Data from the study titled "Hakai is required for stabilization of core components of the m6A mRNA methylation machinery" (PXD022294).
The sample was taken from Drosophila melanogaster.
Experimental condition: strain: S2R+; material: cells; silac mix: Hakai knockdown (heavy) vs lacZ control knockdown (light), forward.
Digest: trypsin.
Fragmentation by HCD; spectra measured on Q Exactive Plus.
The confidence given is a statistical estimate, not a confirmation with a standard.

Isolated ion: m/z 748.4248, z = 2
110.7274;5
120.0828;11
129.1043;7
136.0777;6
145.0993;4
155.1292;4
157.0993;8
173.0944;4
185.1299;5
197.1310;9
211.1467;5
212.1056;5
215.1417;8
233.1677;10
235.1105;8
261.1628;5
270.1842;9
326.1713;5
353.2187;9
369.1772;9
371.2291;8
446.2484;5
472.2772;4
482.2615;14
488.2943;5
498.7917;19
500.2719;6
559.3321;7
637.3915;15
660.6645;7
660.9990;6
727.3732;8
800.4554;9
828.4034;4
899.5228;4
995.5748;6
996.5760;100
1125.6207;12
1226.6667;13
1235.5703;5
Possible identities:
- GVLTEPVYPEIIR[+10.0083] [confident, 99%]
Modifications: a heavy SILAC label on R13
Calculated monoisotopic mass: 1494.8321 Da
Precursor mass error: +1.9 ppm
Share of listed intensity explained: 64%
Bond coverage: 8 of 12
Taxon: Drosophila melanogaster
Observed mass: 1494.835 Da
Order taken from the database: G1-V2, P9-I12
Fragment assignments: y1 185.1299; y5 637.3915; y6 800.4554; y7 899.5228; y8 996.5760; y8²⁺ 498.7917; y9 1125.6207; y10 1226.6667; b2 157.0993; b3 270.1842; b4 371.2291; b5 500.2719; b4-H2O 353.2187; b5-H2O 482.2615; a2 129.1043; a5 472.2772; int EPV 326.1713; immonium Y 136.0777